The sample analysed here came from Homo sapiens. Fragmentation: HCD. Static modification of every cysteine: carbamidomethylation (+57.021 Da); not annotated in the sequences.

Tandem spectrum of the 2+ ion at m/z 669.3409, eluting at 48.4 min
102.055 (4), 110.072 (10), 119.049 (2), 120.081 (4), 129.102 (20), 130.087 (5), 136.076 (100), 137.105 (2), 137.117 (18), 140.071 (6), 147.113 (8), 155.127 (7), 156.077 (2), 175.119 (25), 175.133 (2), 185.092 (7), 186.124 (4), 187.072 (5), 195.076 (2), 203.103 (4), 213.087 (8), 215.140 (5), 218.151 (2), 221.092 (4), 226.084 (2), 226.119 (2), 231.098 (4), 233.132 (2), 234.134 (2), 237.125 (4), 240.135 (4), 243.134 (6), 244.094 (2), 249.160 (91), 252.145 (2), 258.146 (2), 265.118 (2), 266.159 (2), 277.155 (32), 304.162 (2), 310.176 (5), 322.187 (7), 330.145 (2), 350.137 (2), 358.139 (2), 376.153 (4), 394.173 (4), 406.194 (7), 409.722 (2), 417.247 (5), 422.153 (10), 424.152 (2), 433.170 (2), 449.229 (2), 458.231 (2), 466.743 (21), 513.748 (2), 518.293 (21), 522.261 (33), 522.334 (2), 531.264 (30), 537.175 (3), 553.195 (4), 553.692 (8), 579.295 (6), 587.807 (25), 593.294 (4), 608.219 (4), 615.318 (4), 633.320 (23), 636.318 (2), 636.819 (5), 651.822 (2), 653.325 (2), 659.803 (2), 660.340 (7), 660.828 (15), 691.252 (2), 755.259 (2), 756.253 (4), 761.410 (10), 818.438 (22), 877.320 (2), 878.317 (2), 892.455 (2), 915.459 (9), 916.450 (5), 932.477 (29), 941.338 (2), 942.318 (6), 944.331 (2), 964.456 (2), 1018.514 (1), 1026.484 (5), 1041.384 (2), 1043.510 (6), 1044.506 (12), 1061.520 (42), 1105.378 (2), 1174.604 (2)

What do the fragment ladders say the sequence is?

Precursor at m/z 669.3409 and 2+, hence neutral mass 1336.667 Da.

y series, read from the C-terminus, starting from water plus a proton (19.018):
y1 175.119: +156.101 = R
y2 304.162: +129.043 = E
y3 417.247: +113.085 = L/I
y4 518.293: +101.046 = T
y5 633.320: +115.027 = D
y6 761.410: +128.090 = K
y7 818.438: +57.028 = G
y8 932.477: +114.039 = N
y9 1061.520: +129.043 = E
y10 1174.604: +113.084 = L/I
From the end of the y ladder to the whole peptide (MH+): 163.07 = Y

Beginning at a proton (1.007), read the b ions from the N-terminus:
b2 277.155: +276.148 = a gap consistent with L/I + Y
b3 406.194: +129.039 = E

This spectrum was matched to YLENGKDTLER, which has a computed mass of 1336.662 Da. The ladders do not distinguish L from I.

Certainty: 99%
Marked peaks: 175.119: y1; 304.162: y2; 417.247: y3; 518.293: y4; 633.320: y5; 761.410: y6; 818.438: y7; 409.722: y7(2+); 932.477: y8; 466.743: y8(2+); 1061.520: y9; 531.264: y9(2+); 1174.604: y10; 587.807: y10(2+); 277.155: b2; 406.194: b3; 915.459: y8-17; 458.231: y8-17(2+); 1043.510: y9-18; 522.261: y9-18(2+); 579.295: y10-17(2+); 249.160: a2; 660.340: parent-18(2+); 660.828: parent-17(2+); 186.124: int GK; 215.140: int TL; 226.084: int EN-18; 243.134: int LE; 244.094: int EN; 102.055: Imm-E; 136.076: Imm-Y